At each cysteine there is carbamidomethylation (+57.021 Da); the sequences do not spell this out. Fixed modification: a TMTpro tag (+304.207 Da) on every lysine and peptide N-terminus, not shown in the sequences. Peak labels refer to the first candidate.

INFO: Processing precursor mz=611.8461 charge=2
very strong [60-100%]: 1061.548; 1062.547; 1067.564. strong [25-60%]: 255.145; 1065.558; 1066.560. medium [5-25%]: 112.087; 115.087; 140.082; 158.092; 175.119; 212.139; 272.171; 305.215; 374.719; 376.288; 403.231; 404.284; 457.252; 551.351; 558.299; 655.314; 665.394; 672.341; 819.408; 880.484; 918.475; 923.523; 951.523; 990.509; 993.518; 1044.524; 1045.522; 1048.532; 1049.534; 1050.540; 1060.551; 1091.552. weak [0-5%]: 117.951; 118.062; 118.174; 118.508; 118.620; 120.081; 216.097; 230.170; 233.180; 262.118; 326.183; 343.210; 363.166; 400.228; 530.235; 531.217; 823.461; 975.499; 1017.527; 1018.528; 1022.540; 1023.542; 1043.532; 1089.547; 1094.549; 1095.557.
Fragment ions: 112.087 [immonium R-NH3], 120.081 [immonium F], 158.092 [y1-NH3], 175.119 [y1], 216.097 [TGG internal], 255.145 [y2-NH3], 272.171 [y2], 305.215 [tag ion], 326.183 [y3-NH3], 343.210 [y3], 363.166 [FNT internal], 376.288 [a1], 400.228 [y4], 404.284 [b1], 457.252 [y5], 551.351 [b2], 558.299 [y6], 655.314 [y7-NH3], 665.394 [b3], 672.341 [y7], 819.408 [y8], 823.461 [b5], 880.484 [b6], 923.523 [a7], 951.523 [b7]
Call: VFNTGGAPR, probability 0.99
Mods: only the fixed ones; Chemical formula: C48[13C]7H88N14[15N]2O15; Calculated monoisotopic mass: 1221.6791 Da; Error: -1.2 ppm; Matched intensity: 31%; Stretches of unproven order: none

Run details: Sample origin: Homo sapiens. Conditions of this sample: material: cells. Cleaved with trypsin. MS2 fragmentation method: HCD.